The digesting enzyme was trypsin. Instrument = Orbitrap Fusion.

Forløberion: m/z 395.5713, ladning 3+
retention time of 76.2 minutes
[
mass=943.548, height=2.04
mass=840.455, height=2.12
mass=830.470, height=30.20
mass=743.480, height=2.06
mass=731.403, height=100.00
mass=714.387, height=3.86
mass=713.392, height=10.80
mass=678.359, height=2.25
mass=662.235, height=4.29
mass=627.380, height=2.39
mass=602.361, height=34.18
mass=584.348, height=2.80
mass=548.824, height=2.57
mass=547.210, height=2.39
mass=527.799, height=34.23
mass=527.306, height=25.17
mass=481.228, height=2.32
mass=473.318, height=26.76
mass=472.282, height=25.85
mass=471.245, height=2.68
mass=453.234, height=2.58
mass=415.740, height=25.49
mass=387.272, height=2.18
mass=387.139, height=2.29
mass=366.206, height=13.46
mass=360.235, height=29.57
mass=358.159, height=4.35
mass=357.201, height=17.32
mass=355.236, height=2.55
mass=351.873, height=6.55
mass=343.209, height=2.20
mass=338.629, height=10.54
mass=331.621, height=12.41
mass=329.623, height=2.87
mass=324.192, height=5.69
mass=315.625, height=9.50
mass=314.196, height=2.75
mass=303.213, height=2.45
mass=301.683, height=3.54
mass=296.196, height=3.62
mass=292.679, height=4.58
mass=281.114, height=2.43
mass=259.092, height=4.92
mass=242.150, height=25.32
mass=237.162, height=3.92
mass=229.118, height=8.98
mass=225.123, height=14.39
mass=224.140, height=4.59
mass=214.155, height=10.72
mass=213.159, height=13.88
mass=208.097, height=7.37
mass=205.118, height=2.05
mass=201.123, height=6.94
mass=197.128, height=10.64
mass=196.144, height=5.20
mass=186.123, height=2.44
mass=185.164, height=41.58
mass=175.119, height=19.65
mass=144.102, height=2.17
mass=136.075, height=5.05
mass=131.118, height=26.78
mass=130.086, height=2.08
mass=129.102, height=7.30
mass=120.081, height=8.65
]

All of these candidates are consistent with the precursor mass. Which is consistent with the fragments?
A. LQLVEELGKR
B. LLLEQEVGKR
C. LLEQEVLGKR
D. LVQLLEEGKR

The answer is LQLVEELGKR, option A. Matched b and y ions by option: 15 for A, 3 for B, 5 for C and 6 for D.

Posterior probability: 0.99
Matched peaks: 731.403: y6; 185.164: LV-CO internal; 527.799: y9-NH3++; 602.361: y5; 830.470: y7; 360.235: y3; 473.318: y4; 472.282: y8++; 415.740: y7++; 242.150: b2; 527.306: y9-H2O++; 175.119: y1; 357.201: y6-H2O++; 225.123: b2-NH3; 213.159: LV internal; 366.206: y6++; 713.392: y6-H2O; 214.155: a2; 229.118: VE internal; 201.123: VE-CO internal; 259.092: EE internal; 224.140: b2-H2O; 292.679: y5-H2O++; 358.159: VEE internal; 237.162: y4++; 301.683: y5++; 584.348: y5-H2O; 471.245: LVEE internal; 355.236: b3; 303.213: y2; 186.123: GK internal; 343.209: y3-NH3; 943.548: y8